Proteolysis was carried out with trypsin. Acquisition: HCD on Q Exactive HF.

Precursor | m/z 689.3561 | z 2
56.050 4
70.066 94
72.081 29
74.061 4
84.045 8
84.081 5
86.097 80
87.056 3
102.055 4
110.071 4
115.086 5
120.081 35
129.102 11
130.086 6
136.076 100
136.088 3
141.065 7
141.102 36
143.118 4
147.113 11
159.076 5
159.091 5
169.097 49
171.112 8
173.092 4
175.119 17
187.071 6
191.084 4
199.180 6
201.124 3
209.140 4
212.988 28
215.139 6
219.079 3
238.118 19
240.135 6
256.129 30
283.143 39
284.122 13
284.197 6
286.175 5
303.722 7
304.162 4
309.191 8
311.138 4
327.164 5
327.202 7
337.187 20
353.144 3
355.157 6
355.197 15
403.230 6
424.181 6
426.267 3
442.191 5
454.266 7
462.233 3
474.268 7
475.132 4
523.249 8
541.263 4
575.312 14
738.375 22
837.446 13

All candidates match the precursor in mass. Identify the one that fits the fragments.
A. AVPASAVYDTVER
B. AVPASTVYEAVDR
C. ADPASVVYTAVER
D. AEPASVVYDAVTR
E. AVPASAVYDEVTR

Best fit: C

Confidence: 0.99
Assigned peaks:
136.076  immonium Y
70.066  immonium P
169.097  int. PA
141.102  int. PA-CO
256.129  a3
72.081  immonium V
738.375  y6
175.119  y1
355.197  int. PASV
575.312  y5
837.446  y7
284.122  b3
171.112  int. AV
84.045  immonium E-H2O
523.249  b6-H2O
474.268  y4
454.266  int. PASVV
187.071  b2
424.181  b5-H2O
403.230  y3
355.157  b4
159.076  a2
442.191  b5
327.164  a4
286.175  int. SVV
541.263  b6
143.118  int. AV-CO
304.162  y2
74.061  immonium T
102.055  immonium E
173.092  int. TA